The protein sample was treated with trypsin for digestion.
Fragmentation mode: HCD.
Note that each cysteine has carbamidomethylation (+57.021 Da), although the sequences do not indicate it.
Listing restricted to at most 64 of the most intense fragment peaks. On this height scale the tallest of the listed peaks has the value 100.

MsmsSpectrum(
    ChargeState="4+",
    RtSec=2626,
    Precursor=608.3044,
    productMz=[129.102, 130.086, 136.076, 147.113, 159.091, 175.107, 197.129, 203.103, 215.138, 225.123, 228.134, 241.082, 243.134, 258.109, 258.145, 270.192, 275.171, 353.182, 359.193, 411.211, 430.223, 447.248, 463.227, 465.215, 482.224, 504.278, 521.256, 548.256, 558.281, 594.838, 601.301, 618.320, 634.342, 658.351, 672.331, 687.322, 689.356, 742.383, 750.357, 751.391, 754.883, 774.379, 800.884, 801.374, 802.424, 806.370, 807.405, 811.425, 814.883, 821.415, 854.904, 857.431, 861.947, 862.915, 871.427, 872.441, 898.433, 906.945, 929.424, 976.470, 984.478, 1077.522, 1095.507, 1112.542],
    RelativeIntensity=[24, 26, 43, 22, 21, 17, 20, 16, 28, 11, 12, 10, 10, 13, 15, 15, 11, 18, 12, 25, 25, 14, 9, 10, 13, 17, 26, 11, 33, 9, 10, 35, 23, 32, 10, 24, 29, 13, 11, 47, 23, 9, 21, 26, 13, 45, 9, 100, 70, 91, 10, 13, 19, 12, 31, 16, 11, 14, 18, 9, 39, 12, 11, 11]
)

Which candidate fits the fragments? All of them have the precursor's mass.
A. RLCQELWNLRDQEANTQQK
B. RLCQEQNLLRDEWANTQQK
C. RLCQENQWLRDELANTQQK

Best fit: C

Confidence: 99%
Peaks accounted for: 129.102 = y1-H2O, 130.086 = y1-NH3, 147.113 = y1, 159.091 = imm(W), 258.109 = int(QE), 258.145 = y2-NH3, 270.192 = b2, 275.171 = y2, 430.223 = b3, 465.215 = b7²⁺, 504.278 = y4, 558.281 = b4, 618.320 = y5, 658.351 = y11²⁺, 672.331 = y6-NH3, 687.322 = b5, 689.356 = y6, 742.383 = y12-H2O²⁺, 750.357 = b11²⁺, 751.391 = y12²⁺, 801.374 = b6, 806.370 = b12-NH3²⁺, 814.883 = b12²⁺, 862.915 = b13-NH3²⁺, 871.427 = b13²⁺, 872.441 = y14²⁺, 898.433 = b14-NH3²⁺, 906.945 = b14²⁺, 929.424 = b7
Probable co-eluting peptide: ELQELVQYPVEHPDK [z=3] - 243.134 = b2, 359.193 = y3, 821.415 = y7, 984.478 = y8, 1112.542 = y9